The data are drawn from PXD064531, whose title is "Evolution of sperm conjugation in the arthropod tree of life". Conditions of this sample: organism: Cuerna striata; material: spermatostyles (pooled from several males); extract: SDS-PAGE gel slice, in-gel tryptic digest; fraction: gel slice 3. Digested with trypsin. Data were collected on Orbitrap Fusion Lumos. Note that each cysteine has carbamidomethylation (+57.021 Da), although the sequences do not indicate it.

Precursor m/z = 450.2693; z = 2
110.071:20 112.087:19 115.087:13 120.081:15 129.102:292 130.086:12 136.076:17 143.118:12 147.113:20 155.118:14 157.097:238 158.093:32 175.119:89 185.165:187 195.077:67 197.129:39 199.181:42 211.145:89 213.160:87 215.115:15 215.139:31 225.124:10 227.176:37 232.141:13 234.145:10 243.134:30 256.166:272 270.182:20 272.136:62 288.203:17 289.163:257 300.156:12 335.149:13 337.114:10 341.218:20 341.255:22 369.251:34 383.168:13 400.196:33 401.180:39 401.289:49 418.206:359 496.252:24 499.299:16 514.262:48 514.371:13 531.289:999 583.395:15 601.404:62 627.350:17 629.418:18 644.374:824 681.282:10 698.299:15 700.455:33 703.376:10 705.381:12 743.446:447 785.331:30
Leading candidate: GVVILEGGR [near certain]
Molecular formula: C39H70N12O12 | Calculated mass: 898.5236 Da | Precursor mass error: +0.5 ppm | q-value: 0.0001 | From protein: Aminopeptidase P N-terminal domain-containing protein (g.21671, A0A1B6GG78) | Stretches of unproven order: G1-V2
Fragment matches: imm. R-17 at 112.087, a2 at 129.102, b2 at 157.097, y1-17 at 158.093, y1 at 175.119, int(VI-28) at 185.165, int(IL-28) at 199.181, int(VI) at 213.160, y2-17 at 215.115, int(LE-28) at 215.139, int(LE-18) at 225.124, int(IL) at 227.176, y2 at 232.141, int(LE) at 243.134, b3 at 256.166, y3-17 at 272.136, y3 at 289.163, int(LEG) at 300.156, a4 at 341.255, b4 at 369.251, y4-18 at 400.196, y4-17 at 401.180, y4 at 418.206, y5-17 at 514.262, y5 at 531.289, y6-17 at 627.350, y6 at 644.374, y7 at 743.446